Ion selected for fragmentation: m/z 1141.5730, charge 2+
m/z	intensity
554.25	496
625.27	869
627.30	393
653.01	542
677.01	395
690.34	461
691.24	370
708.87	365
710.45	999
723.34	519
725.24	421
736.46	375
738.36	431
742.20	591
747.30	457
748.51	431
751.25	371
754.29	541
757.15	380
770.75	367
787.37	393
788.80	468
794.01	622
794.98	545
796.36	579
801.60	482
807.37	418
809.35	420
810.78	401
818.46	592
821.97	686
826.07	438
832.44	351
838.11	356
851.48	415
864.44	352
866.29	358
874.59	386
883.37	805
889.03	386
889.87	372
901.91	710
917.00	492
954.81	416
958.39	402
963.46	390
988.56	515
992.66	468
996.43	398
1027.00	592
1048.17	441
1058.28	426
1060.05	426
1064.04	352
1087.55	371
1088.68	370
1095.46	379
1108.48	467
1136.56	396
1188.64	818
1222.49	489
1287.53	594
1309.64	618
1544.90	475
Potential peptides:
- (pyro)-QATQAAALADAVTVAVQSQDQGR	firm, 99%
Modifications: cyclisation to pyroglutamate on the N-terminus | Calculated monoisotopic mass: 2281.1299 Da | Intensity explained: 20% | Backbone bonds with an ion: 10 of 22 | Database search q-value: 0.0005 | Neutral mass: 2281.131 Da | Order taken from the database: Q1-A6, D10-A11, A15-V16, S18-R23
Fragment annotation:
690.34,y6
818.46,y7
988.56,y9
1087.55,y10
1188.64,y11
1287.53,y12
1544.90,y15
554.25,b6
625.27,b7
738.36,b8
809.35,b9

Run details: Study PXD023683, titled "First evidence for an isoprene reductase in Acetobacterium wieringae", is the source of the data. Sample conditions: organism: enrichment culture (Acetobacterium wieringae and Comamonas sp.); material: cells; medium: H2/bicarbonate minimal medium; treatment: no isoprene; time: 10 days. Digestion enzyme: trypsin. Instrument: Orbitrap Fusion Lumos; fragmentation: HCD. Low-resolution MS/MS; allow 0.5 m/z on fragment masses.